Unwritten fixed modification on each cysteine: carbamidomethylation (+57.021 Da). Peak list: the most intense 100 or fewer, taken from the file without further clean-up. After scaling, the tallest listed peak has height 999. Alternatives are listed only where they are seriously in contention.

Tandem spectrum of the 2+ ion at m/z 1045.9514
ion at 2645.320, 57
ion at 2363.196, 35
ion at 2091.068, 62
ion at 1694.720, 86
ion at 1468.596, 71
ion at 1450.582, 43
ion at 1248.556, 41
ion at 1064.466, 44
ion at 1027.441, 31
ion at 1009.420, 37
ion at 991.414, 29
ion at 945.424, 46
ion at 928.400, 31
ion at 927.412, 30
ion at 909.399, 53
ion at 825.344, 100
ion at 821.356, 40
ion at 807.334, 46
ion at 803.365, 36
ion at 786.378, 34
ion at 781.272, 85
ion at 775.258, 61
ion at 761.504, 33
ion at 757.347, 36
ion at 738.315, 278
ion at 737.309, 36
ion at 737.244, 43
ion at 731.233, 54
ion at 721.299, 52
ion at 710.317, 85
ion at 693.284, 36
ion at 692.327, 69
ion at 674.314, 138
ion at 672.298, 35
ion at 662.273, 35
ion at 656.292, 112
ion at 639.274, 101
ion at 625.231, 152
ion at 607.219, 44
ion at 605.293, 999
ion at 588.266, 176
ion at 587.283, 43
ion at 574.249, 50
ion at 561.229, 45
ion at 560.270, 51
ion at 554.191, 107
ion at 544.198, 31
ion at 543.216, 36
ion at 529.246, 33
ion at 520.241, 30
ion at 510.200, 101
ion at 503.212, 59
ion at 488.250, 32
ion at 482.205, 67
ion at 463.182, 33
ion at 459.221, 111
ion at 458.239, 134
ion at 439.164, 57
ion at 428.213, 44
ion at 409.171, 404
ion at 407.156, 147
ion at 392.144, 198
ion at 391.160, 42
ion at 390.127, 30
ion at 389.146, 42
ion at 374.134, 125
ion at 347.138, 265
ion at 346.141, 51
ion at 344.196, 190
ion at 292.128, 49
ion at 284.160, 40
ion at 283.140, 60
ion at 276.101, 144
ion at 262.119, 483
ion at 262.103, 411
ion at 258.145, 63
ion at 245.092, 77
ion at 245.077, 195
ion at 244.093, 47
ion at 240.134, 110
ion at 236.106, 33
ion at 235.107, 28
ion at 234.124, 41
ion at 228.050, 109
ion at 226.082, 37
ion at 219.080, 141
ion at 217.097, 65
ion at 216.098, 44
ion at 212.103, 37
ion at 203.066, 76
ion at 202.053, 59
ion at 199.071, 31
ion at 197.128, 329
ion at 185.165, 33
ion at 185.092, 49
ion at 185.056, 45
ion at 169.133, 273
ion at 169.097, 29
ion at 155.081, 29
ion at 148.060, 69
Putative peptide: AM(+15.99)QYDLSTTGGNSGSPVFNE
Probability: 99%
Modifications: oxidation on M2
Error: -0.8 ppm
Matched intensity: 70%
Bonds covered: 12 of 19
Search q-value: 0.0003
From protein: Glutamyl endopeptidase (sspA, P0C1U8)
Species: Staphylococcus aureus
Measured neutral mass: 2089.888 Da
Residues the ladder does not order: A1-M2, G10-G14, P16-V17
Peak labels:
m/z 148.060: y1
m/z 155.081: b2-CH4SO
m/z 169.133: int PV-CO
m/z 185.092: int SP
m/z 197.128: int PV
m/z 216.098: int TGG
m/z 219.080: b2
m/z 234.124: int FN-CO
m/z 244.093: y2-H2O
m/z 245.077: y2-NH3
m/z 262.103: y2
m/z 262.119: int FN
m/z 276.101: int M(+15.99)Q
m/z 283.140: b3-CH4SO
m/z 284.160: int SPV
m/z 292.128: int QY
m/z 344.196: int PVF
m/z 347.138: b3
m/z 391.160: y3-H2O
m/z 392.144: y3-NH3
m/z 407.156: int QYD
m/z 409.171: y3
m/z 439.164: int M(+15.99)QY
m/z 458.239: int PVFN
m/z 482.205: a4
m/z 510.200: b4
m/z 520.241: int QYDL
m/z 554.191: int M(+15.99)QYD
m/z 561.229: b5-CH4SO
m/z 587.283: y5-H2O
m/z 588.266: y5-NH3
m/z 605.293: y5
m/z 607.219: b5-H2O
m/z 625.231: b5
m/z 674.314: y6-H2O
m/z 692.327: y6
m/z 710.317: a6
m/z 738.315: b6
m/z 807.334: b7-H2O
m/z 825.344: b7
m/z 1009.420: b9-H2O
m/z 1027.441: b9
m/z 1064.466: y11
m/z 1248.556: y13-H2O
m/z 1468.596: b15-H2O

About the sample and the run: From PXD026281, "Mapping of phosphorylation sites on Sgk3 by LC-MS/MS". Derived from Homo sapiens. Sample conditions: strain: HEK 293T cells (expression host); material: purified recombinant Sgk3 protein; extract: GluC digest. The digesting enzyme was Glu-C. MS/MS acquired on Q Exactive. Multiply charged fragments may be listed at their singly charged m/z, since the data were charge-deconvoluted.